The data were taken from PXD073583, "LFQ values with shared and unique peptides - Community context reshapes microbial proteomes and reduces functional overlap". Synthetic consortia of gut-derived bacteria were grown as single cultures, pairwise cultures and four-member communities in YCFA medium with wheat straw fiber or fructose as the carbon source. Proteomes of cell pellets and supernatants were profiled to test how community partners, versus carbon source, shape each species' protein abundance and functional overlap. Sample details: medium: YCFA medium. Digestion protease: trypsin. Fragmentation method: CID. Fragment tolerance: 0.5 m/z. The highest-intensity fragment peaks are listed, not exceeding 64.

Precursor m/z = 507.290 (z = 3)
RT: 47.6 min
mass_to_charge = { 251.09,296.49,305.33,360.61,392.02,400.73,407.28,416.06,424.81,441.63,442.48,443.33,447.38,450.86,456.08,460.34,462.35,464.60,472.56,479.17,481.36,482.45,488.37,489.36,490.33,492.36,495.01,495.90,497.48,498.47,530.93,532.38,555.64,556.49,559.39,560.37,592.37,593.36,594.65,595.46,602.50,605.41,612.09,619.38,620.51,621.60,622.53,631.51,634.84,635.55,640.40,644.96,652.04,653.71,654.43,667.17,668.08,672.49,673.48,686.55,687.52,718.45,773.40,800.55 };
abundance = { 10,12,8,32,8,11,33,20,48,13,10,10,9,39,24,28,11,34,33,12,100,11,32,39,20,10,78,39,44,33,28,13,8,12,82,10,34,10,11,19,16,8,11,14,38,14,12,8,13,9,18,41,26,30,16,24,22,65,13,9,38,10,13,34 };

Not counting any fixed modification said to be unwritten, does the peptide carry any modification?
No modifications to list.

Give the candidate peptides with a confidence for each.
HLGVGQQQLVEIAK 99%

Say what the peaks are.
  360.61 b7^2
  400.73 y7^2
  407.28 b4
  424.81 b8^2
  460.34 y4
  481.36 b9^2
  530.93 b10^2
  559.39 y5
  560.37 y5 isotope
  592.37 b6
  593.36 b6 isotope
  595.46 b11^2
  635.55 y12^2
  652.04 b12^2
  654.43 y6-H2O
  672.49 y6
  673.48 y6 isotope
  687.52 b13^2
  800.55 y7

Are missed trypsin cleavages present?
No missed sites.

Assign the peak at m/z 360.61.
Peak m/z 360.61 -> b7^2: the first 7 residues (HLGVGQQ), charge 2+.

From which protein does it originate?
Putative multiple sugar transport system ATP-binding protein (SAMN02745229_01099, A0A1M5WP58, Butyrivibrio fibrisolvens), residues 145 to 158.

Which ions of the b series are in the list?
b4, b6, b7, b8, b9, b10, b11, b12 and b13.